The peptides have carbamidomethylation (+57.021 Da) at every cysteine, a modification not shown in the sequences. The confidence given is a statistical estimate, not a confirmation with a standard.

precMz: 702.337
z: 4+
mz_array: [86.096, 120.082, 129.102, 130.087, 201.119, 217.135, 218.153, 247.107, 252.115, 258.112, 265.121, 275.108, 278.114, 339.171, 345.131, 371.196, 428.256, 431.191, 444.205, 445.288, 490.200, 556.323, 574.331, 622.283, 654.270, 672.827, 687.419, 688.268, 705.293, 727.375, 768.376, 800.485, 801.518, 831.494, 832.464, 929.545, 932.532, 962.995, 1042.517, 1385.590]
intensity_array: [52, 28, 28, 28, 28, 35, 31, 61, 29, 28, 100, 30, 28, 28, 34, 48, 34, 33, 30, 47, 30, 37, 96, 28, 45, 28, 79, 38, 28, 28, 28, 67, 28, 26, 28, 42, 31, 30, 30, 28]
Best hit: EYNTNTCDQNLNHCLELIEQVAK, uncertain, 60%
Precursor neutral mass: 2805.319 Da
Peak assignments: a2 265.121; y5 574.331; y6 687.419; y7 800.485; L/I immonium 86.096; internal IEQ 371.196; y4 445.288; y8 929.545; y5-H2O 556.323; y4-NH3 428.256; internal NTNT 431.191; y2 218.153; b4-H2O 490.200; y17++ 1042.517; b2-H2O 275.108; b6-H2O 705.293; y12++ 727.375; y1-NH3 130.087

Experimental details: Source organism: Homo sapiens. Raw data were re-searched with three search engines and a combined score under target-decoy FDR control. Runs are repeated analyses of the same fibroblast line, with no experimental groups. Cleavage enzyme: trypsin. Mass spectrometer used: TripleTOF 5600.